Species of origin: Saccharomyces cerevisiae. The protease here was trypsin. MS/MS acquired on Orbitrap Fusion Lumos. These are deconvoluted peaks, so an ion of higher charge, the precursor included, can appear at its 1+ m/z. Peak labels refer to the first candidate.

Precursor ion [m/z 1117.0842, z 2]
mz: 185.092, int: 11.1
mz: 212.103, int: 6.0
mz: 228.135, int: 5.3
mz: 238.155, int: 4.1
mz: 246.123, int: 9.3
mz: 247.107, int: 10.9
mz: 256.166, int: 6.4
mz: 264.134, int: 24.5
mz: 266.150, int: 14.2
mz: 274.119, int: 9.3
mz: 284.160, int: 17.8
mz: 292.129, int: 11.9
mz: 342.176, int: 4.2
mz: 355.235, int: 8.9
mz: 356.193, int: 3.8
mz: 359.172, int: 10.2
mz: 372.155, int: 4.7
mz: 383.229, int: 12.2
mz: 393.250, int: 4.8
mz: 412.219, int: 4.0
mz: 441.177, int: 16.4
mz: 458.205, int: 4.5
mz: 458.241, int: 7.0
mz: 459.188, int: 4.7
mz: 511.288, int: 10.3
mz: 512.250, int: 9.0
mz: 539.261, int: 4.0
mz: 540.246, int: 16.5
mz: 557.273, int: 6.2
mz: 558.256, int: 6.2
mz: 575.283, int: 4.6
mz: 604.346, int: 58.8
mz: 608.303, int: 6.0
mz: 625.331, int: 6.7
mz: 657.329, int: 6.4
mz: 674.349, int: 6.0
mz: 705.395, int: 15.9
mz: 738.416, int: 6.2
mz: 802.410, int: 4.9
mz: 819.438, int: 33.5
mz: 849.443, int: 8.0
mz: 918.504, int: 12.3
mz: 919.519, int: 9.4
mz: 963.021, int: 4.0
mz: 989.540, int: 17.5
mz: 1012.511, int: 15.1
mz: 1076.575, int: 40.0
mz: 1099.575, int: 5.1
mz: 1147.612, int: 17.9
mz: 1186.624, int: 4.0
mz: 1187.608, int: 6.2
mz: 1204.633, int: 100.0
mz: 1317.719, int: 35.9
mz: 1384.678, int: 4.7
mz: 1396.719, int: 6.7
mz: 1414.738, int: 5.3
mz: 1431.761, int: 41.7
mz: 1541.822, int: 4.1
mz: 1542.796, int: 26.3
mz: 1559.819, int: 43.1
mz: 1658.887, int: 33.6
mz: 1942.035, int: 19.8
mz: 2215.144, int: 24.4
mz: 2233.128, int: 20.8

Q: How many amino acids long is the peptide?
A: Residue count: 21.

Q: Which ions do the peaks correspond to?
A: {"internal-PS": 185.092, "internal-PN": 212.103, "internal-VQ": 228.135, "a2": 264.134, "internal-PSV-H2O": 266.150, "b2-H2O": 274.119, "internal-PSV": 284.160, "b2": 292.129, "internal-VQN": 342.176, "internal-QNL": 356.193, "internal-PNF": 359.172, "b3-NH3": 372.155, "internal-PSVV": 383.229, "y3": 393.250, "internal-VNTP": 412.219, "b4-H2O": 458.205, "internal-PNFV": 458.241, "b4-NH3": 459.188, "internal-PSVVQ": 511.288, "b5-H2O": 557.273, "b5-NH3": 558.256, "b5": 575.283, "y5": 604.346, "internal-PSVVQN": 625.331, "b6-NH3": 657.329, "b6": 674.349, "y6": 705.395, "b7": 802.410, "y7": 819.438, "y8": 918.504, "y9": 989.540, "b9-NH3": 1012.511, "y10": 1076.575, "y11": 1147.612, "y12-H2O": 1186.624, "y12-NH3": 1187.608, "y12": 1204.633, "y13": 1317.719, "b14-H2O": 1396.719, "b14": 1414.738, "y14": 1431.761, "y15-H2O": 1541.822, "y15-NH3": 1542.796, "y15": 1559.819, "y16": 1658.887, "y19": 1942.035}

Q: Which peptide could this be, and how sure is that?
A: QYPSVVQNLGASAVNTPNFVK
Confidence: high

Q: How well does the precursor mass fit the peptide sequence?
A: By calculation the m/z is 1117.0842, which means an error of 0.0 ppm.

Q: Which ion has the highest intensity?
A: At m/z 1204.633 the ion is y12, which denotes the last 12 residues (GASAVNTPNFVK), charge 1+.

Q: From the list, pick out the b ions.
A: b2, b5, b6, b7 and b14.